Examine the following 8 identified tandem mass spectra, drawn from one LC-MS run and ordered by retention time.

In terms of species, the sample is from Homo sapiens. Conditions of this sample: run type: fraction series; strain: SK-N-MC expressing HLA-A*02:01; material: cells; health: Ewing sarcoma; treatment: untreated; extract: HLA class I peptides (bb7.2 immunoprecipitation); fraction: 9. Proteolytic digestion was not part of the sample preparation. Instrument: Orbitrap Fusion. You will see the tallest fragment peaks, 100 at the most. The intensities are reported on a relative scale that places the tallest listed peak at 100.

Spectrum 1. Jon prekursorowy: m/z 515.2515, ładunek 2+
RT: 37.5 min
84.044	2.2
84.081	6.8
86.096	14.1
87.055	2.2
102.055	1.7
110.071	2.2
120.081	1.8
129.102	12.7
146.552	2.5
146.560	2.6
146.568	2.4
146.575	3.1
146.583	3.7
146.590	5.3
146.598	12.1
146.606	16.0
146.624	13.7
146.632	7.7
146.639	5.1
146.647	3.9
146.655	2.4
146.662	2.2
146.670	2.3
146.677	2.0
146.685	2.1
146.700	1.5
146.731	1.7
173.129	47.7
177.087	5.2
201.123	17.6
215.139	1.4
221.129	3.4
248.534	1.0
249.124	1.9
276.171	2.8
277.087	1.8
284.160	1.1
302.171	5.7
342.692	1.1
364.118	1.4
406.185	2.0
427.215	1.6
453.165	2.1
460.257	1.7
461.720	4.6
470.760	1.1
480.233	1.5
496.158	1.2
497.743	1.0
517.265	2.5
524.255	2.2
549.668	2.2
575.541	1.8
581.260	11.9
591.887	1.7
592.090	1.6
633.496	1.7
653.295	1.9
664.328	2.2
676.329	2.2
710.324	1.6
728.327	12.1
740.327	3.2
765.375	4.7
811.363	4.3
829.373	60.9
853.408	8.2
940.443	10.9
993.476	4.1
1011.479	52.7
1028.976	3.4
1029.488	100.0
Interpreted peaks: 84.044 imm(E-H2O), 84.081 imm(K-NH3), 86.096 imm(L/I), 102.055 imm(E), 120.081 imm(F), 173.129 a2, 177.087 y2, 201.123 b2, 284.160 b3-H2O, 302.171 b3, 364.118 int M[Oxidation]ES, 406.185 y7-H2O++, 427.215 b7++, 453.165 y4, 461.720 b8-H2O++, 517.265 y5-CH4SO, 524.255 int TFKM[Oxidation], 581.260 y5, 664.328 y6-CH4SO, 710.324 y6-H2O, 728.327 y6, 765.375 y7-CH4SO, 811.363 y7-H2O, 829.373 y7, 853.408 b7, 940.443 b8, 1029.488 parent
Interpretation: SLTFKM[Oxidation]ESA (probable)
Modified residues: oxidation on M6; Chemical formula: C44H72N10O16S; Matched intensity: 62%

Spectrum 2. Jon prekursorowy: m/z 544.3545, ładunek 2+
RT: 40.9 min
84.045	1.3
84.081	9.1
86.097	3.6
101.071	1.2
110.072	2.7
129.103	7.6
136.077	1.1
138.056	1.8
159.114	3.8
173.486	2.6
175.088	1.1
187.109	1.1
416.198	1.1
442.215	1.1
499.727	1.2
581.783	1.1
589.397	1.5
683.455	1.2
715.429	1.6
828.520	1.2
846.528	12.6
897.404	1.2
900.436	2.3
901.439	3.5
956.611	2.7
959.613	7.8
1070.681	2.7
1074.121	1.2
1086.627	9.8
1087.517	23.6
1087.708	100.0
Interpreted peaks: 84.081 imm(K-NH3), 86.097 imm(L/I), 136.077 imm(Y), 683.455 y6, 715.429 b6, 828.520 b7, 846.528 y7, 956.611 b8, 959.613 y8, 1087.708 parent
Interpretation: KLYGRPIKI (probable)
Modified residues: none; Chemical formula: C52H90N14O11; Matched intensity: 66%

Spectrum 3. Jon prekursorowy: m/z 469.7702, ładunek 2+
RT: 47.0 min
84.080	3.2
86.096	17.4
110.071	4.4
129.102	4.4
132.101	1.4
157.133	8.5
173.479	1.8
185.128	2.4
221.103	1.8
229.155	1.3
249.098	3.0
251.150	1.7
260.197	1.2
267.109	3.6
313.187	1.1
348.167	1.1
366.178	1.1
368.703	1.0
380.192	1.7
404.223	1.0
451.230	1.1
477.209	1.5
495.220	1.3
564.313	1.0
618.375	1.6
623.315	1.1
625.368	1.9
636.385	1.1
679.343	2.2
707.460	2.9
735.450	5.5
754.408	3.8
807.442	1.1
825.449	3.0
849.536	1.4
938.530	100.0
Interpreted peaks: 84.080 imm(K-NH3), 86.096 imm(L/I), 110.071 imm(H), 132.101 y1, 157.133 a2, 185.128 b2, 260.197 y2, 313.187 y5++, 366.178 int HLD, 368.703 y6-H2O++, 380.192 int IEH, 404.223 b7++, 451.230 b4, 495.220 int EHLD, 564.313 b5, 625.368 y5, 679.343 b6, 754.408 y6, 807.442 b7, 938.530 parent
Interpretation: AIEHLDKI (probable)
Modified residues: none; Chemical formula: C42H71N11O13; Matched intensity: 81%

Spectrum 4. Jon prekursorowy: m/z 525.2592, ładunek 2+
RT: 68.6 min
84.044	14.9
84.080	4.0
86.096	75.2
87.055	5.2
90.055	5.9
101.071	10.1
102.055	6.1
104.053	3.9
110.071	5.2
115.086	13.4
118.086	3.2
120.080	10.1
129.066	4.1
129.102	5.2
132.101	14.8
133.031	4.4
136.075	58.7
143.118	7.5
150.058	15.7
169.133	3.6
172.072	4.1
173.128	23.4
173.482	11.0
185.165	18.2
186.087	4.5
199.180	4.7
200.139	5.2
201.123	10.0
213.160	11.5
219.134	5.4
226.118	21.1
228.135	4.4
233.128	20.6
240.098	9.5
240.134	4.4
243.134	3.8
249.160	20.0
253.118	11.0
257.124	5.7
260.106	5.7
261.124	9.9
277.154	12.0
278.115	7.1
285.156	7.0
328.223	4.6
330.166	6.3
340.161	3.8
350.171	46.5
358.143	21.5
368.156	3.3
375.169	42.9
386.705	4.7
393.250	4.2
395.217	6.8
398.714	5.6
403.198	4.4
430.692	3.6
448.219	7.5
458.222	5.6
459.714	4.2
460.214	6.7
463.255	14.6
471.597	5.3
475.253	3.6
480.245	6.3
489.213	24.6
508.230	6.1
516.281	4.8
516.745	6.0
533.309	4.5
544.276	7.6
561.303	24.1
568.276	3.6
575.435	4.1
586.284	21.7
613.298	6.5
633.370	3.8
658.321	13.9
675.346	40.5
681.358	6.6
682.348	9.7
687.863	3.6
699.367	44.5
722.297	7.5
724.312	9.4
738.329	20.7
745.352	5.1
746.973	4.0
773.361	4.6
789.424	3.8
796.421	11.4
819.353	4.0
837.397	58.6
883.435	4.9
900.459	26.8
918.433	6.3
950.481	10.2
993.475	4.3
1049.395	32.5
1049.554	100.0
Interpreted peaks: 84.044 imm(Q-NH3), 86.096 imm(L/I), 87.055 imm(N), 101.071 imm(Q), 104.053 imm(M), 136.075 imm(Y), 150.058 y1, 249.160 a2, 260.106 y2-H2O, 277.154 b2, 278.115 y2, 285.156 int LGN, 340.161 int NPQ, 358.143 y3-NH3, 375.169 y3, 448.219 b4, 489.213 y4, 516.745 parent-NH3++, 533.309 a5, 544.276 b5-NH3, 561.303 b5, 658.321 b6-NH3, 675.346 b6, 773.361 y7, 883.435 b8-NH3, 900.459 b8
Interpretation: YLGNINPQM (confident)
Modified residues: none; Chemical formula: C46H72N12O14S; Matched intensity: 37%
Probably co-isolated: SLEQQLPYA/2 at m/z 524.77, with 90.055 y1, 201.123 b2, 253.118 y2, 330.166 b3, 350.171 y3, 458.222 b4, 463.255 y4, 586.284 b5, 699.367 b6, 796.421 b7

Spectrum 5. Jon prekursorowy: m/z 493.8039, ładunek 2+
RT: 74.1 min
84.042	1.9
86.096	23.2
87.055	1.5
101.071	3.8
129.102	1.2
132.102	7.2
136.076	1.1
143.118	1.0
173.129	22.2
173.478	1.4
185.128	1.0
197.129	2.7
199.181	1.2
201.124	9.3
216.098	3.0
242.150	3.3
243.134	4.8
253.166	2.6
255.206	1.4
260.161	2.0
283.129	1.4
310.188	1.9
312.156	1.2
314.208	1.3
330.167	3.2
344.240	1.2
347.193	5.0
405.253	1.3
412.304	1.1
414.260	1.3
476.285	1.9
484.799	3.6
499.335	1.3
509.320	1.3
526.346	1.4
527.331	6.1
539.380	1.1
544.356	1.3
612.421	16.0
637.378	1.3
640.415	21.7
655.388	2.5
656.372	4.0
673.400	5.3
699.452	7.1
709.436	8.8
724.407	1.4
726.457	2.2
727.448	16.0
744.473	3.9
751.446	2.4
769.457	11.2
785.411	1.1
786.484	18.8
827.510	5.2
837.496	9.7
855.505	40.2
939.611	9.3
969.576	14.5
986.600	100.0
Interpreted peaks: 86.096 imm(L/I), 101.071 imm(Q), 132.102 y1, 173.129 a2, 201.124 b2, 216.098 int SQ, 242.150 y2-H2O, 243.134 y2-NH3, 260.161 y2, 314.208 b3, 330.167 y3-NH3, 347.193 y3, 484.799 parent-H2O++, 499.335 a5, 509.320 b5-H2O, 527.331 b5, 612.421 a6, 640.415 b6, 655.388 y6-H2O, 656.372 y6-NH3, 673.400 y6, 699.452 a7, 709.436 b7-H2O, 727.448 b7, 769.457 y7-NH3, 786.484 y7, 827.510 a8, 837.496 b8-H2O, 855.505 b8, 986.600 parent
Interpretation: SLLRGLSQL (confident)
Modified residues: none; Chemical formula: C43H79N13O13; Matched intensity: 84%

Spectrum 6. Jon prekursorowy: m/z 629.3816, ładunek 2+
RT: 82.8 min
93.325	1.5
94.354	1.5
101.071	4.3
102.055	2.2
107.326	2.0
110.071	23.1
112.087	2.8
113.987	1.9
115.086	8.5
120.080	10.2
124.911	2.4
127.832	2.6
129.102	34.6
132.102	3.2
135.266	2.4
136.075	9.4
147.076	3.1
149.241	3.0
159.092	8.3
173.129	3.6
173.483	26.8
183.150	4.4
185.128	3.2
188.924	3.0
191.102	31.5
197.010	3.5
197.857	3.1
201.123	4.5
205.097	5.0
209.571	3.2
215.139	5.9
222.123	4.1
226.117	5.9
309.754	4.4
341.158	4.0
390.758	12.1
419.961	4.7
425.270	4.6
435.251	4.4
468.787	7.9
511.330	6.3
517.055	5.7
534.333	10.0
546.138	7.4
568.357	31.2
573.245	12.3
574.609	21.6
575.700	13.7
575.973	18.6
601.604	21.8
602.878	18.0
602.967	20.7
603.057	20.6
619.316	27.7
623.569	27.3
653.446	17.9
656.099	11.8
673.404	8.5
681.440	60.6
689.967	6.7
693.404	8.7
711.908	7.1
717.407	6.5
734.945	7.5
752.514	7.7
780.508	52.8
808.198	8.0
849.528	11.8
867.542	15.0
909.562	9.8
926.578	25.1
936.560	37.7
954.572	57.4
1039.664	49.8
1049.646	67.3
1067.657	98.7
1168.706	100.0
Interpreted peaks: 101.071 imm(Q), 112.087 imm(R-NH3), 173.129 int SI-CO, 191.102 y2, 201.123 int SI, 215.139 int IT, 390.758 b7++, 425.270 b8-H2O++, 468.787 b9-H2O++, 534.333 b10++, 568.357 b5, 653.446 a6, 681.440 b6, 752.514 a7, 780.508 b7, 849.528 b8-H2O, 867.542 b8, 926.578 a9, 936.560 b9-H2O, 954.572 b9, 1039.664 a10, 1049.646 b10-H2O, 1067.657 b10, 1168.706 b11
Interpretation: RLIGQIVSSITA (confident)
Modified residues: none; Chemical formula: C55H100N16O17; Matched intensity: 59%

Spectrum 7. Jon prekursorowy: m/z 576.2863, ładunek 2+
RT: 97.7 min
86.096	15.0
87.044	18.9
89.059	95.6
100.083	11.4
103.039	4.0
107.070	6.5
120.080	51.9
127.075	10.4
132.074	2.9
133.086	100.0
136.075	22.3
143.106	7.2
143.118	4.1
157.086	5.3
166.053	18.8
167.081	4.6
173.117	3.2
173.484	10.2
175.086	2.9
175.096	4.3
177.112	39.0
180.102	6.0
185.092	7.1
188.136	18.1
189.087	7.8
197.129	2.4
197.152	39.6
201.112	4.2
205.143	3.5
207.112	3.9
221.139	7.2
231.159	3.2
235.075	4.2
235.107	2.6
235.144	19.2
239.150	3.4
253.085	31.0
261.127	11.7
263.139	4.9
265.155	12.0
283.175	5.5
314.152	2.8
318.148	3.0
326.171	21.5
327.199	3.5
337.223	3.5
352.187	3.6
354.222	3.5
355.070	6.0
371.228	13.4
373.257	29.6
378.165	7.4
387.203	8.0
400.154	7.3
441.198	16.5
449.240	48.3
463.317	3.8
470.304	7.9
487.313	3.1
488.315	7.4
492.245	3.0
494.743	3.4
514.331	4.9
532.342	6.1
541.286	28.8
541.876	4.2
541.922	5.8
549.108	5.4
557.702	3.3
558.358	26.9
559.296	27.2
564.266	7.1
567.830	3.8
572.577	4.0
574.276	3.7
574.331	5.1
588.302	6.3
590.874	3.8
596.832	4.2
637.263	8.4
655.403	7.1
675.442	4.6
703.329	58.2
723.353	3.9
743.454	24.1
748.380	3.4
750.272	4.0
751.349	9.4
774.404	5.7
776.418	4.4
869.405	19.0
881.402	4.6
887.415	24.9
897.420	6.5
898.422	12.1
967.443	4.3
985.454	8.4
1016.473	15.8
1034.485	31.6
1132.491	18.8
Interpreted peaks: 86.096 imm(L/I), 120.080 imm(F), 136.075 imm(Y), 235.144 a2, 263.139 b2, 265.155 y2, 326.171 int DPL, 352.187 y3, 378.165 b3, 441.198 int DPLD, 449.240 y4, 564.266 y5, 588.302 b5, 703.329 b6, 774.404 y7, 869.405 b8-H2O, 887.415 b8, 1016.473 b9-H2O, 1034.485 b9
Interpretation: YVDPLDPSFV (confident)
Modified residues: none; Chemical formula: C55H78N10O17; Matched intensity: 31%

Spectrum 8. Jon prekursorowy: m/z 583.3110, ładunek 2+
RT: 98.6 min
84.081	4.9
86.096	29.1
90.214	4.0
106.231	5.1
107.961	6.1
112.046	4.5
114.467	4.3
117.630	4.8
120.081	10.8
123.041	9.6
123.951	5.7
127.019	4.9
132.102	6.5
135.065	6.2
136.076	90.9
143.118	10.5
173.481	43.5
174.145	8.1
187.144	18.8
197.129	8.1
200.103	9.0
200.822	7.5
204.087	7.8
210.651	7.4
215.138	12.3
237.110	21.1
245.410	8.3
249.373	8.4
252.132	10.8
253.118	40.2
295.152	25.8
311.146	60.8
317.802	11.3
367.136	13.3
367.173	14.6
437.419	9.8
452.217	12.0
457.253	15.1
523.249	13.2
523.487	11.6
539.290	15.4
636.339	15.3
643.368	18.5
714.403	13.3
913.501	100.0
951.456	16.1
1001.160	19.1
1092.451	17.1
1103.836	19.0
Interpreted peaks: 86.096 imm(L/I), 136.076 imm(Y), 187.144 a2, 197.129 b2-H2O, 200.103 int AGA, 215.138 b2, 253.118 y2, 452.217 y5, 523.249 y6, 636.339 y7, 643.368 b6, 714.403 b7, 913.501 b10
Interpretation: TLSDLLAGAAYA (probable)
Modified residues: none; Chemical formula: C52H84N12O18; Matched intensity: 45%